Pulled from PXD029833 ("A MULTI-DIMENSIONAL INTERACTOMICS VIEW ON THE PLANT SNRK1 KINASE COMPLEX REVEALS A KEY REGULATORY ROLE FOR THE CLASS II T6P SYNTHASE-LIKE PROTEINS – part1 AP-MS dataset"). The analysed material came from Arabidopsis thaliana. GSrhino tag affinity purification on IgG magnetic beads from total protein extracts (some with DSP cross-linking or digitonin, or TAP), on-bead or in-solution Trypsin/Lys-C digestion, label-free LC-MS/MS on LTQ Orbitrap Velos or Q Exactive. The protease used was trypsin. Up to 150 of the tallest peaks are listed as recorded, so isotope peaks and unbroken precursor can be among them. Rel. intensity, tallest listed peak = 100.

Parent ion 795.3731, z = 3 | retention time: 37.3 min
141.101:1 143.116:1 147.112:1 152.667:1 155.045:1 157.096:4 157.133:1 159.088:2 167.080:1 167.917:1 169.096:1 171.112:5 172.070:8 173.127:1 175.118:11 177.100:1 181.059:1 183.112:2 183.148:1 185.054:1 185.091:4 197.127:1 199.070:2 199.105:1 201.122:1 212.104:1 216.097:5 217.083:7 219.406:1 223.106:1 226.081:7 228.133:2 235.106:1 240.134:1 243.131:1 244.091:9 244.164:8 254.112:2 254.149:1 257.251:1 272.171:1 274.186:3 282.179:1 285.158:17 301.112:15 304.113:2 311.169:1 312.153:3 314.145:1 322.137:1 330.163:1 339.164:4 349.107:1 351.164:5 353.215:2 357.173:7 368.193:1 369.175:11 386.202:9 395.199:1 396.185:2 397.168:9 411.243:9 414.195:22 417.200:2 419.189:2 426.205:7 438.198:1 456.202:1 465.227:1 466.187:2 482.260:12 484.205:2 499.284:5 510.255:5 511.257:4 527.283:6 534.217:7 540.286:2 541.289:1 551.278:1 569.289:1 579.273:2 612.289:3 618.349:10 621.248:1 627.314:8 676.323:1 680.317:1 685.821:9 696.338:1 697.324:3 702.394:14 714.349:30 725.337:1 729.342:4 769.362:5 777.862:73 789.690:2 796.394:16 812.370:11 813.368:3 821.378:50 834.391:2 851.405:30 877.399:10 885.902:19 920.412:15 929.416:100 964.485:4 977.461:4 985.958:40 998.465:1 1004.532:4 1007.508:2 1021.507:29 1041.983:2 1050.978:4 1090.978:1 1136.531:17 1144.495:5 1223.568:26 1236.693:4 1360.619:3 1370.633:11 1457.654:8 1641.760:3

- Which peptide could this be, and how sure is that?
  - LGNELSESPSFSDGLHSSEHVR: 0.99

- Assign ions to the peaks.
  * 929.42 = y17++
* 777.86 = y14++
* 821.38 = y15++
* 985.96 = y18++
* 714.35 = y6
* 851.41 = y7
* 1021.51 = y9
* 1223.57 = y11
* 414.20 = b4
* 885.90 = y16++
* 285.16 = b3
* 1136.53 = y10
* 301.11 = internal GNE
* 920.41 = y17-H2O++
* 175.12 = y1
* 812.37 = b8-H2O
* 1370.63 = y12
* 244.09 = internal NE
* 386.20 = a4
* 685.82 = y12++
* 397.17 = b4-NH3
* 411.24 = y3
* 627.31 = y5
* 1457.65 = y13
* 172.07 = internal GN
* 357.17 = internal NEL
* 217.08 = internal SE
* 426.21 = y7++
* 534.22 = internal PSFSD
* 226.08 = internal NE-H2O
* 527.28 = b5
* 510.26 = b5-NH3
* 499.28 = a5
* 171.11 = b2
* 216.10 = internal NE-CO
* 964.49 = y8
* 729.34 = y13++
* 157.10 = internal SP-CO
* 185.09 = internal SP
* 339.16 = internal NEL-H2O
* 1641.76 = y15
* 274.19 = y2
* 312.15 = internal ELS-H2O
* 813.37 = b8-H2O 13C
* 697.32 = y6-NH3
* 612.29 = y11++
* 789.69 = prec-NH3+++
* 199.07 = internal SE-H2O
* 183.11 = internal LS-H2O
* 396.19 = b4-H2O
* 540.29 = y4
* 419.19 = internal SPSF
* 304.11 = internal SES
* 417.20 = y7-H2O++
* 167.08 = internal SP-H2O
* 143.12 = a2
* 173.13 = internal LS-CO
* 201.12 = internal LS
* 243.13 = internal EL
* 725.34 = b7-H2O
* 696.34 = y6-H2O
* 330.16 = internal ELS
* 235.11 = internal SF
* 395.20 = internal GLHS
* 322.14 = internal SFS
* 541.29 = y4 13C

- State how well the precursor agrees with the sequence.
  The calculated m/z equals 795.3753; accordingly, the error equals -2.7 ppm.

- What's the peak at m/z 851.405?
  The peak at m/z 851.405 belongs to y7, i.e. the last 7 residues (HSSEHVR), charge 1+.

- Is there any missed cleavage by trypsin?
  No site was missed.